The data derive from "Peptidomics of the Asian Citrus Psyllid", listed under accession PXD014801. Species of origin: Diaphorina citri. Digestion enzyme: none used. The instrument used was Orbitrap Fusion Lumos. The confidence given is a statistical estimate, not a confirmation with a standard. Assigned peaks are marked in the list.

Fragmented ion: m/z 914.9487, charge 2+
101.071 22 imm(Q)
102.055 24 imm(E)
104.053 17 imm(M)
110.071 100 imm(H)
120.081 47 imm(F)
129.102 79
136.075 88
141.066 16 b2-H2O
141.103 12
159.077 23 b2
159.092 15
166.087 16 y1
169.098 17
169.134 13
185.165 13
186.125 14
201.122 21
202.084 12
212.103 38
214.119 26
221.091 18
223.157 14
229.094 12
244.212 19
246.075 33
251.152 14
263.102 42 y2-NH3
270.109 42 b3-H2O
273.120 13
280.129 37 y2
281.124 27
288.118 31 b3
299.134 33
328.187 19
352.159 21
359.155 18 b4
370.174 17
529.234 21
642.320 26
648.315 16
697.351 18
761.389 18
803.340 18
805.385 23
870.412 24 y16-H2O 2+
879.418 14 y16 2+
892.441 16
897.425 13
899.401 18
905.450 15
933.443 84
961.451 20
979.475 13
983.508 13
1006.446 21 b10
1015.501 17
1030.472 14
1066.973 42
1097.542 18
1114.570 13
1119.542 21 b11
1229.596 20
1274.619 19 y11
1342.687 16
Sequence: ASEAPVGEHQIMSLVNF
Confidence: 99%
Other candidates: none
Mods: none | Elemental formula: C80H125N21O26S | Share of listed intensity explained: 33% | Backbone bonds with an ion: 9 of 16 | Protein match: Uncharacterized protein LOC113470385 (LOC113470385, A0A3Q0JCA4) | Species: Diaphorina citri | Neutral mass: 1827.883 Da